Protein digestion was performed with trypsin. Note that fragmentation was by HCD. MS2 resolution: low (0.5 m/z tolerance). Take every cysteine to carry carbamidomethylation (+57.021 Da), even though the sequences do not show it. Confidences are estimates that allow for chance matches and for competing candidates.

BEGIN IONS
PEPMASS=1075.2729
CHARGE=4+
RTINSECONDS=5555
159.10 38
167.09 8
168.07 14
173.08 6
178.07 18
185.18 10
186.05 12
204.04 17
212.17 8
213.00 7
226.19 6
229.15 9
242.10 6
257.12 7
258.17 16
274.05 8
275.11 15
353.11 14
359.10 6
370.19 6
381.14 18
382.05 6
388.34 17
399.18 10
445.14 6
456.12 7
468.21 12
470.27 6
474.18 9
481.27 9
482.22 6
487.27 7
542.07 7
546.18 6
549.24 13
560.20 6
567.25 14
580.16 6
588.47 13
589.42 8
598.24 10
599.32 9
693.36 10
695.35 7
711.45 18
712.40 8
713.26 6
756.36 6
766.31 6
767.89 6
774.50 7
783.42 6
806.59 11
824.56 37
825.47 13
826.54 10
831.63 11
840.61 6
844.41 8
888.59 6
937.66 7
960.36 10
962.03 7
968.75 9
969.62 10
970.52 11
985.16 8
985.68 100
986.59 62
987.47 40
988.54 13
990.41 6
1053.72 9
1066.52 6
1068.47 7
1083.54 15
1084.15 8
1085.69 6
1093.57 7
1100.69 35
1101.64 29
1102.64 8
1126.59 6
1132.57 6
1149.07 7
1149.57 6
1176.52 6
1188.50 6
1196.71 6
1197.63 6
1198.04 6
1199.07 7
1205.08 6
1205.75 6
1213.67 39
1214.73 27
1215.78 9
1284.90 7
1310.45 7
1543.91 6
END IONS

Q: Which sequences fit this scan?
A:
1) DAGHSVSGIYLIKPENSNGPMQLWCENSLDPGGWTVIQK (0.99)

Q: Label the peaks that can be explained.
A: 159.10 [imm(W)]; 226.19 [b3-H2O]; 258.17 [y2-NH3]; 275.11 [y2]; 381.14 [b4]; 382.05 [b4 iso1]; 388.34 [y3]; 468.21 [b5]; 487.27 [y4]; 549.24 [b6-H2O]; 567.25 [b6]; 588.47 [y5]; 693.36 [b8-H2O]; 711.45 [b8]; 712.40 [b8 iso1]; 774.50 [y6]; 806.59 [b9-H2O]; 824.56 [b9]; 825.47 [b9 iso1]; 831.63 [y7]; 888.59 [y8]; 969.62 [b10-H2O]; 970.52 [b19++]; 985.68 [y9]; 986.59 [y9 iso1]; 1083.54 [y10-NH3 or b11-NH3]; 1100.69 [y10]; 1101.64 [y10 iso1]; 1205.08 [b23++]; 1213.67 [y11 or b12]

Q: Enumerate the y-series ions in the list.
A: y2, y3, y4, y5, y6, y7, y8, y9 and y10.

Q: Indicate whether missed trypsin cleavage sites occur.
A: No missed sites.